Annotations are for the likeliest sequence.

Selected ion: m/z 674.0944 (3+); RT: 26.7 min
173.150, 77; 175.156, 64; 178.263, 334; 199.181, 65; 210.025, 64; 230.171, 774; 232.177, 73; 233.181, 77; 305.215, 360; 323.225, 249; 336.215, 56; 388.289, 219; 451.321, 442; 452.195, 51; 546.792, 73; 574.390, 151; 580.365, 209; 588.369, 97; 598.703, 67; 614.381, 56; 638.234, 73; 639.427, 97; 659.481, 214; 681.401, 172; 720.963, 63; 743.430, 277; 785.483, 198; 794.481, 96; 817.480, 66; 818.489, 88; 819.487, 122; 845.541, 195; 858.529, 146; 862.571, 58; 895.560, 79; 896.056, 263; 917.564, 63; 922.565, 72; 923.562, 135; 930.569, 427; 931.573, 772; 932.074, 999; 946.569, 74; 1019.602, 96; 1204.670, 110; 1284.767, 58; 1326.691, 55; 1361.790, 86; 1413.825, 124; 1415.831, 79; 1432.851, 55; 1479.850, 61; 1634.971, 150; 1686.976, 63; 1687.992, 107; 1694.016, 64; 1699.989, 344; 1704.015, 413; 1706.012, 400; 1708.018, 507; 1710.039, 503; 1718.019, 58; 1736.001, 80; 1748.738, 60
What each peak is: y(1) +K[+304.2071] 451.32, y(2) +E 580.37, y(3) +Y 743.43, y(4) 2+ +K[+304.2071] 588.37, y(6) +GE 1361.79, y(6) 2+ 681.40, y(7) 3+ +K[+304.2071] 598.70, b(3) +LIK[+304.2071] 659.48, b(5) +GE 845.54, b(6) 2+ +K[+304.2071] 639.43, b(7) 2+ +Y 720.96, b(8) 2+ +E 785.48, a(2) 199.18, tag ion 305.22
Rank 1: LIK[+304.2071]GEK[+304.2071]YEK[+304.2071]
Probability correct: 98%
Modifications: a TMTpro tag on K3, a TMTpro tag on K6 and a TMTpro tag on K9
Monoisotopic mass: 2019.2550 Da
Share of listed intensity explained: 22%
Bonds covered: 6 of 8
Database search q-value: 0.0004
From protein: Succinyl-CoA:3-ketoacid coenzyme A transferase 1, mitochondrial (Oxct1, Q9D0K2)
Measured neutral mass: 2019.261 Da

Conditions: The specimen is from Mus musculus. Experimental condition: material: heart. Proteolytic enzyme: trypsin. Spectra from Orbitrap Fusion Lumos, fragmentation method HCD.